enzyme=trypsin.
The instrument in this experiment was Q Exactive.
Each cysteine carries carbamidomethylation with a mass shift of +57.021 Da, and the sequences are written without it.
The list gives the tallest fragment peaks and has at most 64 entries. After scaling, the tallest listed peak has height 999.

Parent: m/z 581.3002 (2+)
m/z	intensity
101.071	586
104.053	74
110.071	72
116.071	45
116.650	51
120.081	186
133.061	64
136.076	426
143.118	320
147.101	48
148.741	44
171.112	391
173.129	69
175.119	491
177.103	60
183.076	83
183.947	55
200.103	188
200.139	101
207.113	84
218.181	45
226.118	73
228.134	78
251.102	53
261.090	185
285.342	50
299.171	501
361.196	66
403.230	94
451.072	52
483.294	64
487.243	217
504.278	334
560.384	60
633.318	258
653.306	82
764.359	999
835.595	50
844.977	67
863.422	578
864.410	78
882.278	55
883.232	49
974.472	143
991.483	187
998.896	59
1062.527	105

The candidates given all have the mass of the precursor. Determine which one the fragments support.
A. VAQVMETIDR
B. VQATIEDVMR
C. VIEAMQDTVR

(A)
Looking at matched b and y ions, we get 10 for A, 5 for B and 2 for C.

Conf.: near certain, 99%
Peak assignments:
101.071 → immonium Q
104.053 → immonium M
143.118 → a2
171.112 → b2
175.119 → y1
200.103 → int. AQ
200.139 → int. QV-CO
228.134 → int. QV
261.090 → int. ME
299.171 → b3
403.230 → y3
487.243 → y4-NH3
504.278 → y4
633.318 → y5
764.359 → y6
863.422 → y7
974.472 → y8-NH3
991.483 → y8
1062.527 → y9